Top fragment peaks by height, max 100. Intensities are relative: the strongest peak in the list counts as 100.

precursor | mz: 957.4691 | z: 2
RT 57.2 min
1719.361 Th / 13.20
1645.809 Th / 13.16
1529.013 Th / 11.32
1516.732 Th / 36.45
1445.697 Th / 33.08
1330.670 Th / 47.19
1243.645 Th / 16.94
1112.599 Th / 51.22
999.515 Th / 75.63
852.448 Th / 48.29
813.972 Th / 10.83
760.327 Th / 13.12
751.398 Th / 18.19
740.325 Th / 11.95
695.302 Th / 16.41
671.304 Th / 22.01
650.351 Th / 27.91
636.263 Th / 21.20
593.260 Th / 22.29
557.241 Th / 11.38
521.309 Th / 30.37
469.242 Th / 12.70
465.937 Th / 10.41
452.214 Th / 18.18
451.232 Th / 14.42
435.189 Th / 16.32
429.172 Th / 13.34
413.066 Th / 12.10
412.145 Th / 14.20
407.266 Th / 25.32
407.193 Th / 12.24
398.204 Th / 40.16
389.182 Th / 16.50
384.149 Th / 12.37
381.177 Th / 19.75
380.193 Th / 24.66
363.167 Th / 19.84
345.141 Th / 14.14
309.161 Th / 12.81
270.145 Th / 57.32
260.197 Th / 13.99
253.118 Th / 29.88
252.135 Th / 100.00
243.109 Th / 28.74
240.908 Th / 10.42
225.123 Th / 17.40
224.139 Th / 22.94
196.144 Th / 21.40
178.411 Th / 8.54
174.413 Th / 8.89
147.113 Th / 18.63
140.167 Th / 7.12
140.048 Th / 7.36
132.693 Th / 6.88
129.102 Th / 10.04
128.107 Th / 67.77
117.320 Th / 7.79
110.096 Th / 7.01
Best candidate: not identified

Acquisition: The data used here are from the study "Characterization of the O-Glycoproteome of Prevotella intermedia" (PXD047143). Species: Prevotella intermedia ATCC 25611 = DSM 20706. Cleaved with trypsin. What were the spectra measured on? Orbitrap Fusion Lumos.